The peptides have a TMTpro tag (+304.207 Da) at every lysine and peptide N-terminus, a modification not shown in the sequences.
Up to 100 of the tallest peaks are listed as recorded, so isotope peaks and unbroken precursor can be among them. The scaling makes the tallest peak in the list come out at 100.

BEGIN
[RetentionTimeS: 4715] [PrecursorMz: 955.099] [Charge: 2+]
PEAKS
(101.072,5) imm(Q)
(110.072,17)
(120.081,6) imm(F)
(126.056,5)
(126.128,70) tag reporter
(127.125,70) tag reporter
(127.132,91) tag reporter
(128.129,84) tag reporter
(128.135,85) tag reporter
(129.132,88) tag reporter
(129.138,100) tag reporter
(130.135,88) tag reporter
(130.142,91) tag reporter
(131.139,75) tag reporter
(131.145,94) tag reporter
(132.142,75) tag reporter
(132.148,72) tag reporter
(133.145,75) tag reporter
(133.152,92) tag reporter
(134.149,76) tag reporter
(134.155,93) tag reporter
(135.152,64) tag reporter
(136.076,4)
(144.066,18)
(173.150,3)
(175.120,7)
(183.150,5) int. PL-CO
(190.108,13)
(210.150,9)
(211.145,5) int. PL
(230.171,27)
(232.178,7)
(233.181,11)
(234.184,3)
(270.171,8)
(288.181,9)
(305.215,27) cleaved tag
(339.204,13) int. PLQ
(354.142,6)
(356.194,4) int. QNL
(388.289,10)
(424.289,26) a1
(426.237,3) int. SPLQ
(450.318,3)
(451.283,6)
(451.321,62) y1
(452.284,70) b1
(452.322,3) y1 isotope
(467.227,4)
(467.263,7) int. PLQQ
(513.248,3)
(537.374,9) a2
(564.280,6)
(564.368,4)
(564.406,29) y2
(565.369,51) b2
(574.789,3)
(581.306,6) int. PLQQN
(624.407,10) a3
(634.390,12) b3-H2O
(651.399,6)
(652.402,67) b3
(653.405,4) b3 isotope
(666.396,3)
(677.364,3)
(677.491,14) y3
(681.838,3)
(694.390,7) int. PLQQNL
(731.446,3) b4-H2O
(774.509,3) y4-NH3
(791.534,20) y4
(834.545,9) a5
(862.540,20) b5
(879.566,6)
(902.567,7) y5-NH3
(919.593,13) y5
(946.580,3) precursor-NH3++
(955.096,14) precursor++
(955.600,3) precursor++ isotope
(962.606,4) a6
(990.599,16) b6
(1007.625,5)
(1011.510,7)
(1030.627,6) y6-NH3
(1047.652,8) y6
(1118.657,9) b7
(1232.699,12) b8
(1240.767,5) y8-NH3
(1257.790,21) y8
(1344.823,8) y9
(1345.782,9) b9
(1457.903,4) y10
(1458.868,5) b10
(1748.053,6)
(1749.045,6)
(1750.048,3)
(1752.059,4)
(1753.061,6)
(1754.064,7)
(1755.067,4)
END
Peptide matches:
#1 FLSPLQQNLLK (99%)
Modified residues: only the fixed ones | Molecular formula: C77[13C]14H151N17[15N]4O22 | Calculated mass: 1908.1694 Da | Explained intensity: 89% | Backbone bonds with an ion: 9 of 10 | From protein: UDP-glucose:glycoprotein glucosyltransferase 1 (Uggt1, Q6P5E4) | Taxon: Mus musculus | Observed mass: 1908.183 Da | Residues the ladder does not order: P4-L5

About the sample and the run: organism=Mus musculus. The study examines how protein solubility changes in mouse liver with age, profiling soluble and insoluble (insolubilome) protein fractions. Liver tissue fractions from mice of different ages were TMT 18-plex labelled, pooled and fractionated, so each run holds all conditions. The sample: run type: fraction series; material: liver; fraction: 22. Proteins were proteolysed with trypsin. Spectra from Orbitrap Exploris 480, fragmentation method HCD.